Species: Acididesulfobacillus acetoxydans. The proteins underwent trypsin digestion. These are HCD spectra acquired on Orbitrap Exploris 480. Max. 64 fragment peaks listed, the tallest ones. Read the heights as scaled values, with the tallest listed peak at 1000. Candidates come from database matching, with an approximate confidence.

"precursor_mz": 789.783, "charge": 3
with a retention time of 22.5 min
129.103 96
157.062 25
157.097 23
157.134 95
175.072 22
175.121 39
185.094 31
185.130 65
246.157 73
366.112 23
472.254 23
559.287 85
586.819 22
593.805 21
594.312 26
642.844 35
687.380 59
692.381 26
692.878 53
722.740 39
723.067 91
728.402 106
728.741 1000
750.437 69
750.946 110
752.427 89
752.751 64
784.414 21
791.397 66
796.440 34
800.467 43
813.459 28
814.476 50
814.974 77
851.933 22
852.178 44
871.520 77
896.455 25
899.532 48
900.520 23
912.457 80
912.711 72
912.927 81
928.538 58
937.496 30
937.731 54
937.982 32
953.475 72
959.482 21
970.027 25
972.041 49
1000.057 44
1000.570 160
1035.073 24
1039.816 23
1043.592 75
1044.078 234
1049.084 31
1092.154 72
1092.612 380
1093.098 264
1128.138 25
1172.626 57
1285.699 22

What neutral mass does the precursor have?
2366.327 Da, which is the difference m/z − 1.00728 multiplied by 3.

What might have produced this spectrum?
1) LAPSGSNLQPTRFVVIKSPEAR (0.99)

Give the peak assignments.
728.402 y20+++; 157.134 a2; 559.287 y5; 814.974 y14++ M+1; 1043.592 y19++; 246.157 y2; 750.437 y13++; 185.130 b2; 687.380 y6; 814.476 y14++; 899.532 y8; 1000.057 y18++; 800.467 y7; 175.121 y1; 1035.073 y19-NH3++; 472.254 y4